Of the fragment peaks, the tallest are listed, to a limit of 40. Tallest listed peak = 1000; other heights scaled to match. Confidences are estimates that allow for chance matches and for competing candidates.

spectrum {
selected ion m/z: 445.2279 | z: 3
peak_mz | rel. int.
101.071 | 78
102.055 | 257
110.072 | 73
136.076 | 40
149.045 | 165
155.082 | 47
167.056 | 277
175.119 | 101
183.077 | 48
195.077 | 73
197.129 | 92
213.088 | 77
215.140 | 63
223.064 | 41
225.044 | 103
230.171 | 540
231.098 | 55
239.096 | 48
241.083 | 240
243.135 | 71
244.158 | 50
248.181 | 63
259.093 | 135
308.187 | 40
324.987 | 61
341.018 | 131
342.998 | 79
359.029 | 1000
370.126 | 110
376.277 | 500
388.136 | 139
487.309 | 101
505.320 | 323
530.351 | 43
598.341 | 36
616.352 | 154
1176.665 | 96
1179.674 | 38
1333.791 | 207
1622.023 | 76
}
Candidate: EEEIEAQEK[+229.1629] [high, 99%]
Formula: C53[13C]4H93N12[15N]O23
Monoisotopic mass: 1332.6612 Da
Error: +0.5 ppm
Cleavages seen: 4 of 8
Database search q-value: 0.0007
From protein: DnaJ homolog subfamily C member 8 (DNAJC8, O75937)
Species: Homo sapiens
Residues whose order the peaks leave open: I4-Q7
Peaks accounted for: whole tag = 230.171 | y1 = 376.277 | y2 = 505.320 | a1 = 102.055 | b2-H2O = 241.083 | y3-NH3 = 616.352 | b3 = 388.136 | b2 = 259.093 | b3-H2O = 370.126 | y2-H2O = 487.309 | immonium Q = 101.071 | a2 = 231.098 | y2-H2O++ = 244.158 | y3-H2O++ = 308.187

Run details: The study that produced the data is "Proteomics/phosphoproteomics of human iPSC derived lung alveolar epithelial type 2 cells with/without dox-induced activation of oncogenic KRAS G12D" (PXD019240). Sample origin: Homo sapiens. Sample conditions: strain: iPSC line with NKX2-1 GFP and SFTPC tdTomato reporters; material: iPSC-derived alveolar epithelial type 2 cells; genotype: doxycycline-inducible KRAS G12D in AAVS1; extract: whole proteome; tmt mix: doxycycline vs vehicle. Proteolysis was carried out with trypsin. Run on Q Exactive HF-X. Processing: isotope clusters collapsed and converted to charge 1; other peaks left as measured.